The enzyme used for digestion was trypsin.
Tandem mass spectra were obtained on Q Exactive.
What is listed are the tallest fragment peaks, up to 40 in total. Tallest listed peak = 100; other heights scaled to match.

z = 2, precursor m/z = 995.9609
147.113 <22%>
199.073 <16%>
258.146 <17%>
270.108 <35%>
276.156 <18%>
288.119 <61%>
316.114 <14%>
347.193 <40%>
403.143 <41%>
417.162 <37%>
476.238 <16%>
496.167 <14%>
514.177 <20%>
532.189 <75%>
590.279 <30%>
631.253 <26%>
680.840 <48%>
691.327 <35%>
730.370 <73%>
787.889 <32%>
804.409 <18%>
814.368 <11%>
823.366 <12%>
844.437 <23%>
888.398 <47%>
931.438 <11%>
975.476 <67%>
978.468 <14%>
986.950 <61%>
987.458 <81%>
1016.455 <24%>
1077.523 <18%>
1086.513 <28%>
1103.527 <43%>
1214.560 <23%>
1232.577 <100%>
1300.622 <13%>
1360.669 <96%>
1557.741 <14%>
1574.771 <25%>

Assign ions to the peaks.
147.113: y1 +K, 276.156: y2 +E, 347.193: y3 +A, 476.238: y4 +E, 590.279: y5 +N, 691.327: y6 +T, 804.409: y7 +L, 975.476: y9 +GN, 1103.527: y10 +Q, 1232.577: y11 +E, 1360.669: y12 +K, 680.840: y12 2+, 730.370: y13 2+ +V, 1574.771: y14 +D, 787.889: y14 2+, 931.438: y17 2+ +SAE, 288.119: b3 +(ac)-SSA, 417.162: b4 +E, 532.189: b5 +D, 631.253: b6 +V, 888.398: b8 +KE, 1016.455: b9 +Q, 258.146: y2-H2O, 1086.513: y10-NH3, 1214.560: y11-H2O, 1557.741: y14-NH3, 199.073: b2-H2O, 270.108: b3-H2O, 514.177: b5-H2O, 814.368: b15-NH3 2+, 986.950: precursor-H2O 2+, 987.458: precursor-NH3 2+, 316.114: internal AED, 403.143: internal SAED

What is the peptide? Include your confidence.
(ac)-SSAEDVKEQGNLTNEAEK
Reliability: high

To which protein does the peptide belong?
AT5G64130 protein (MHJ24.11, A8MS32), residues 2 to 19; it is shared, with other genes numbering 1.

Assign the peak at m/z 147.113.
m/z: 147.113 | Ion: y1 | Description: the last residue (K), charge 1+

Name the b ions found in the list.
b3, b4, b5, b6, b8 and b9.

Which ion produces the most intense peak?
The m/z 1232.577 peak is y11, meaning the last 11 residues (EQGNLTNEAEK), charge 1+.